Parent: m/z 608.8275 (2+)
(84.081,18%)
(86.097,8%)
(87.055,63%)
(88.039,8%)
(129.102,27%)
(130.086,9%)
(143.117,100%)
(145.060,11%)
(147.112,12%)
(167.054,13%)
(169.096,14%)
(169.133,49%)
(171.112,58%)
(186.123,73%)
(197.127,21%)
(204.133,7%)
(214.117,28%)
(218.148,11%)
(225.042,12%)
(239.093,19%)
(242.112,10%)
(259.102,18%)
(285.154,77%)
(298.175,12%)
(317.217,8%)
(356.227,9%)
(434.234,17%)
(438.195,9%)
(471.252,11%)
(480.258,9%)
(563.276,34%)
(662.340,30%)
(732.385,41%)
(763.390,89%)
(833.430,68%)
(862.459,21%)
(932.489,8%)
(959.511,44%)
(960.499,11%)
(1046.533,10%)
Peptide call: AVNVTGTEQVAK (confident, 99%)
Elemental formula: C51H89N15O19
Mass error: -4.5 ppm
Cleavages seen: 7 of 11
From protein: dTDP-4-dehydrorhamnose reductase (rfbD, A0A0K2GG00)
Precursor neutral mass: 1215.640 Da
Fragment ions:
ion	m/z
a(2)	143.117
b(3)	285.154
y(8)	833.430
immonium N	87.055
b(2)	171.112
y(7)	732.385
y(1)-H2O	129.102
immonium K-NH3	84.081
y(1)	147.112
y(2)	218.148
y(10)	1046.533
y(1)-NH3	130.086
y(3)	317.217
Likely co-fragmented peptide: SGNPVTVETTGR, charge 2, m/z 609.31; its peaks: b(2) 145.060, b(3) 259.102, y(4) 434.234, y(5) 563.276, y(6) 662.340, y(7) 763.390, y(8) 862.459, y(9) 959.511

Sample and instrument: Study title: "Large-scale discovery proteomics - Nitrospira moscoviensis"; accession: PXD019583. Organism(s): Nitrospira moscoviensis. Conditions of this sample: run type: fraction series; strain: M-1; genome: NZ_CP011801.1; material: cells; medium: NOB mineral salts medium with nitrite; setting: membrane bioreactor, steady state; extract: soluble protein fraction, high pH reversed-phase fractionated; fraction: high pH fraction 2. The proteins had been digested by trypsin. Measurements were performed with Q Exactive as the instrument.